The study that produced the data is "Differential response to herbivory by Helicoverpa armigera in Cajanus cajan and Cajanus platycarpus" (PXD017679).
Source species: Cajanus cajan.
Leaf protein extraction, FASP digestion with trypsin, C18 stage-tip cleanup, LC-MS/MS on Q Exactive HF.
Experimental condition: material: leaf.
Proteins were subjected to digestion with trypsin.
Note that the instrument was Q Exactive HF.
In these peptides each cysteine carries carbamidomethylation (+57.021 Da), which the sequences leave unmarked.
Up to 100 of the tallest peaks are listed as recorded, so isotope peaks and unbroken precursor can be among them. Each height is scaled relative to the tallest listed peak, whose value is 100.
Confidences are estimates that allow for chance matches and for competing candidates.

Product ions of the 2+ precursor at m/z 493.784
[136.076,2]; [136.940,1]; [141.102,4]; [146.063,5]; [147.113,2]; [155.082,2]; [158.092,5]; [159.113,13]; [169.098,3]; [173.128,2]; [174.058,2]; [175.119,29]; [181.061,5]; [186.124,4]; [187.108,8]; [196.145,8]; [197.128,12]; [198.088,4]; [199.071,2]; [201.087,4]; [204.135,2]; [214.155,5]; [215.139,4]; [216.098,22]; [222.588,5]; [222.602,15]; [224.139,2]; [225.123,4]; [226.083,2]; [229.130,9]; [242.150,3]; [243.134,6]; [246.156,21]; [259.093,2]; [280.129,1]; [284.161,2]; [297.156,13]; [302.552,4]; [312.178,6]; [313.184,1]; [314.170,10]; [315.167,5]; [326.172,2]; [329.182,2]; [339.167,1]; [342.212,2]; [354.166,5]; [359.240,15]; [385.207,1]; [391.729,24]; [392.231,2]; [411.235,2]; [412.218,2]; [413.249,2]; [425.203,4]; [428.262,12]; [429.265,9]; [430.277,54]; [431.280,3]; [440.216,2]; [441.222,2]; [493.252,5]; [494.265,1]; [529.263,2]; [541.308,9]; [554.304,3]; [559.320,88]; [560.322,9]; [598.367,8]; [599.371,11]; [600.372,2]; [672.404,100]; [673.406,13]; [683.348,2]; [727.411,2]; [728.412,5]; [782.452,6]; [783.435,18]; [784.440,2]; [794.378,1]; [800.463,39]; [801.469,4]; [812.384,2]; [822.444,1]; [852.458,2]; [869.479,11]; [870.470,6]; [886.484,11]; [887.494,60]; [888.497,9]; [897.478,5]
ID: VSQLEAIAR
P(correct): 0.99
Could also be: n/a
Chemical formula: C42H75N13O14; Bonds covered: 8 of 8; Protein: Aldehyde dehydrogenase (KK1_040355, A0A151R7B9); Location: 92-100; Species: Cajanus cajan; Measured neutral mass: 985.553 Da; Residues the ladder does not order: none
Fragment assignments: 175.119 y1, 246.156 y2, 359.240 y3, 430.277 y4, 559.320 y5, 672.404 y6, 800.463 y7, 887.494 y8, 187.108 b2, 315.167 b3, 158.092 y1-NH3, 229.130 y2-NH3, 342.212 y3-NH3, 413.249 y4-NH3, 541.308 y5-H2O, 782.452 y7-H2O, 783.435 y7-NH3, 391.729 y7-H2O^2+, 869.479 y8-H2O, 870.470 y8-NH3, 169.098 b2-H2O, 297.156 b3-H2O, 159.113 a2, 198.088 internal-SQ-H2O, 201.087 internal-EA, 214.155 internal-QL-CO, 215.139 internal-LE-CO, 216.098 internal-SQ, 225.123 internal-LE-H2O, 242.150 internal-QL, 243.134 internal-LE, 314.170 internal-LEA, 329.182 internal-SQL, 385.207 internal-EAIA, 392.231 y7-H2O^2+ iso1, 431.280 y4 iso1, 560.322 y5 iso1, 673.406 y6 iso1, 784.440 y7-NH3 iso1, 801.469 y7 iso1, 888.497 y8 iso1